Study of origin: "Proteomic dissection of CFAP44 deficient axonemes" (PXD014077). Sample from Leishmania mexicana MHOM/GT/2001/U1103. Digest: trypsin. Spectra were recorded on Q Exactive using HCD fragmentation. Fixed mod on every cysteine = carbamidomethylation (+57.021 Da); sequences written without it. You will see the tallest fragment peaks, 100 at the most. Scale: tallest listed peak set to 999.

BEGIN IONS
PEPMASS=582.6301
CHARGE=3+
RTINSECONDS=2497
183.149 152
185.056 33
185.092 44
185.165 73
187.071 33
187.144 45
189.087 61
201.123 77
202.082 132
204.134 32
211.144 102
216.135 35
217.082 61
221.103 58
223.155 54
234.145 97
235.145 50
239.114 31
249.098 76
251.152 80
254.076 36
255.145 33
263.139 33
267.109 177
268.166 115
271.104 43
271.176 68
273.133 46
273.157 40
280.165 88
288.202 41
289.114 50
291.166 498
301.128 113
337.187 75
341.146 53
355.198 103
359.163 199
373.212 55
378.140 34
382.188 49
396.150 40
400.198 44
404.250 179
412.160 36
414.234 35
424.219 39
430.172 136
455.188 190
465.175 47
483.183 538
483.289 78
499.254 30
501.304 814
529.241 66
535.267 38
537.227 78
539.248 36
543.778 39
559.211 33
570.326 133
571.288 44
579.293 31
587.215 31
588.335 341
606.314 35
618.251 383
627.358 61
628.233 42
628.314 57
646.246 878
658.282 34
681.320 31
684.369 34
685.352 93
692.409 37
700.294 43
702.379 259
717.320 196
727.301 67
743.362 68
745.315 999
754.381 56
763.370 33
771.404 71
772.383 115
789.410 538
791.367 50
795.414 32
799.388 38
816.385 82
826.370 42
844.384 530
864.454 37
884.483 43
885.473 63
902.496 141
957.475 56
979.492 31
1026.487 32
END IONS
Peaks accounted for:
mz,ion
183.149,internal PL-CO
185.092,internal SP
189.087,a2
201.123,internal LS
202.082,internal SN
211.144,internal PL
216.135,y2-H2O
217.082,b2
234.145,y2
235.145,internal YV-CO
239.114,internal EH-CO
249.098,internal EH-H2O
251.152,y5^2+
263.139,internal YV
267.109,internal EH
268.166,internal PLG
271.104,internal SNS-H2O
273.133,internal HY-CO
273.157,y3-H2O
289.114,internal SNS
291.166,y3
301.128,internal HY
355.198,internal SPLG
378.140,internal EEH-H2O
396.150,internal EEH
400.198,internal HYV
404.250,y4
412.160,internal EHY-H2O
414.234,internal VLSN
430.172,internal EHY
455.188,a4
465.175,b4-H2O
483.183,b4
483.289,y5-H2O
501.304,y5
529.241,internal EHYV
559.211,internal EEHY
570.326,y6-H2O
588.335,y6
618.251,a5
628.233,b5-H2O
646.246,b5
684.369,y7-H2O
685.352,y7-NH3
702.379,y7
717.320,a6
727.301,b6-H2O
745.315,b6
771.404,y8-H2O
772.383,y8-NH3
789.410,y8
816.385,a7
826.370,b7-H2O
844.384,b7
884.483,y9-H2O
885.473,y9-NH3
902.496,y9
957.475,b8
1026.487,b9-H2O
Potential peptides:
1. SEEHYVVLSNSPLGSK - 99%
Modifications: none
Calculated mass: 1744.8632 Da
Precursor error: +3.0 ppm
Backbone bonds with an ion: 12 of 15
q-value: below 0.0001
Taxon: Leishmania mexicana